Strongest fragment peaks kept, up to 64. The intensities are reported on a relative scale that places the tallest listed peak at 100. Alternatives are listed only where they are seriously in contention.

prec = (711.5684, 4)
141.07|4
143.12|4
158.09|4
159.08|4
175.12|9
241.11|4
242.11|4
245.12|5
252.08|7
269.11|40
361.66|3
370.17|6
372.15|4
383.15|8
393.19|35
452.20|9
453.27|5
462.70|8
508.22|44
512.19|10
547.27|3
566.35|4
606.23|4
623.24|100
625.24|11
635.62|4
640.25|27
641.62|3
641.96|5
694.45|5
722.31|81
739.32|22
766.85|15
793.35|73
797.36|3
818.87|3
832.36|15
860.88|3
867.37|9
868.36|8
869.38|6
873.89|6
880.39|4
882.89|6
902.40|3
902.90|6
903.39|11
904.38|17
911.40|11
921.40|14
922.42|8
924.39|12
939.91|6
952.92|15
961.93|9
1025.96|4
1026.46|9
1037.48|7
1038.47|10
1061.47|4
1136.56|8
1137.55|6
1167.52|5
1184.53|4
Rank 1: MHNEQVQGLVSHDGMTGTQAVDDMSR - confident
Modified residues: none
Formula: C113H183N37O43S3
Monoisotopic mass: 2842.2433 Da
Mass error: +0.4 ppm
Intensity explained: 86%
Backbone bonds with an ion: 20 of 25
Protein: NADH-quinone oxidoreductase subunit B (nuoB, Q6MIR4)
Position in protein: 1-26
Observed mass: 2842.244 Da
Order not fixed by the main ion series: M1-H2, S11-G14, M24-S25
Peak identities: 623.24 (y5); 722.31 (y6); 793.35 (y7); 508.22 (y4); 269.11 (b2); 393.19 (y3); 640.25 (b5); 739.32 (b6); 904.38 (y8-NH3); 832.36 (b15++); 952.92 (b18-H2O++); 766.85 (b14++); 921.40 (y8); 924.39 (b8); 903.39 (y8-H2O); 911.40 (b17++); 512.19 (b4); 452.20 (y8-H2O++); 175.12 (y1); 1026.46 (b19++ isotope); 961.93 (b18++); 867.37 (b7); 383.15 (b3); 1136.56 (b10); 462.70 (b8++); 1037.48 (b9); 873.89 (b16-H2O++); 902.90 (b17-NH3++); 882.89 (b16++); 370.17 (b6++); 641.96 (b18+++ isotope); 245.12 (y2-NH3); 159.08 (internal TG); 1061.47 (b20++); 1025.96 (b19++); 158.09 (y1-NH3); 141.07 (internal TG-H2O); 606.23 (y5-NH3); 241.11 (a2); 372.15 (internal NEQ); 902.40 (b17-H2O++); 361.66 (y6++); 641.62 (b18+++)

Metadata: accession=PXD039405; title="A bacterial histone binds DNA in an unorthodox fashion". Sample details: organism: Bdellovibrio bacteriovorus; material: cells; extract: whole cell extract; method: Q Exactive, HCD, 120 min gradient. Peptides were produced with trypsin as the protease. These are HCD spectra.